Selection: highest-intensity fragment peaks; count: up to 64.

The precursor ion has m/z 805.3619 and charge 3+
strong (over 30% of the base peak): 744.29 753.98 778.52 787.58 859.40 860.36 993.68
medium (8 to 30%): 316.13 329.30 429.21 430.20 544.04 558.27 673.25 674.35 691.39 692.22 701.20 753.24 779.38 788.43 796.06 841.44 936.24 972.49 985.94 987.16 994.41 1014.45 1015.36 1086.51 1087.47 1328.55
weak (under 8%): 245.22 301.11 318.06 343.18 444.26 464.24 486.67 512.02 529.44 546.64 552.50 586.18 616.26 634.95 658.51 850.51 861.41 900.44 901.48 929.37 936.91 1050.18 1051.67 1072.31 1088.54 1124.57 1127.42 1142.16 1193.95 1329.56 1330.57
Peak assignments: 329.30 y3, 444.26 y4, 558.27 y5, 673.25 y6, 744.29 y7, 859.40 y8, 972.49 y9, 486.67 y9²⁺, 1086.51 y10, 701.20 y13²⁺, 850.51 y16²⁺, 936.24 y18²⁺, 993.68 y19²⁺, 1050.18 y20²⁺, 245.22 b2, 316.13 b3, 429.21 b4, 901.48 b9, 1014.45 b10, 1328.55 b13, 778.52 b15²⁺, 985.94 b19²⁺, 1124.57 b11-H2O, 544.04 y10²⁺ or b5, 841.44 y16-H2O²⁺ or y8-H2O, 430.20 b4 M+1, 674.35 y6 M+1, 860.36 y8 M+1, 1015.36 b10 M+1, 1087.47 y10 M+1, 1329.56 b13 M+1
Assignment: [Formyl]-SEAIDGNGEIKGENIDADNDGPR
Conf.: more likely than not
Alternatives: S[Formyl]EAIDGNGEIKGENIDADNDGPR - less likely
Taxon: Saccharomyces cerevisiae | Measured neutral mass: 2413.064 Da

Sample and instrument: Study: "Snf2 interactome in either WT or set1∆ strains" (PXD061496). The sample material stems from Saccharomyces cerevisiae. Conditions of this sample: material: Snf2-GFP affinity purification; extract: GFP nanobody pull-down, in-gel trypsin digest. The protein sample was treated with trypsin for digestion. Instrument | Orbitrap Fusion. Fragment tolerance: 0.5 m/z.